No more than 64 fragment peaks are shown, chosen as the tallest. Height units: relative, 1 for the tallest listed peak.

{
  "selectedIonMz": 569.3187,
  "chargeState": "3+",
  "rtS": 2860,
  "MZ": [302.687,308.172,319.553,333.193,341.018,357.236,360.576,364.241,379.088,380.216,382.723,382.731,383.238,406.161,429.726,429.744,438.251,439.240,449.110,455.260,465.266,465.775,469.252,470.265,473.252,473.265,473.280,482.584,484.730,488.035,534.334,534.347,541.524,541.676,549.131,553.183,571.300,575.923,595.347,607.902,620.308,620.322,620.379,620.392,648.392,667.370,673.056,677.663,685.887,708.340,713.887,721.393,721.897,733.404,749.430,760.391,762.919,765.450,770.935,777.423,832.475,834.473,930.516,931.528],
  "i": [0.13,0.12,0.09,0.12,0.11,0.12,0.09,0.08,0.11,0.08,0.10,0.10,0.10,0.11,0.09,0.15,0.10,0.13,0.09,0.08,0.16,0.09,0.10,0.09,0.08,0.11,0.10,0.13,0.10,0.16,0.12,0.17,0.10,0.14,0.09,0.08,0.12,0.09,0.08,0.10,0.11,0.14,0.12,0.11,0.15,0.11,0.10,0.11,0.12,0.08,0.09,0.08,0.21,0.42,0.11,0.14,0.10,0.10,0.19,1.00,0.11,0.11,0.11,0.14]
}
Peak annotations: 308.172: b3, 380.216: b7-H2O++, 465.266: y8++, 470.265: internal LINE, 473.252: y4, 534.334: b5, 620.322: y5, 620.392: a6, 648.392: b6, 685.887: b12++, 721.393: b13++, 733.404: y6, 749.430: a7, 760.391: b7-NH3, 770.935: b14++, 777.423: b7, 832.475: y7
Top hit: GIHLINEPVIFHAVF (99%)
Mods: none
Monoisotopic mass: 1704.9352 Da
Matched intensity: 38%
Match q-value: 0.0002
Measured neutral mass: 1704.934 Da
Residues whose order the peaks leave open: G1-H3

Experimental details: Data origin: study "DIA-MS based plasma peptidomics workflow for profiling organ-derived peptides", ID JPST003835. Derived from Mus musculus. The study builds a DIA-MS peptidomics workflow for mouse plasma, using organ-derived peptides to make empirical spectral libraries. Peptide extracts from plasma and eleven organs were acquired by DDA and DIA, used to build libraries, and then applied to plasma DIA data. Sample details: material: liver; extract: endogenous peptide extract. The peptides were analyzed without enzymatic digestion. The experiment used timsTOF HT as its mass spectrometer.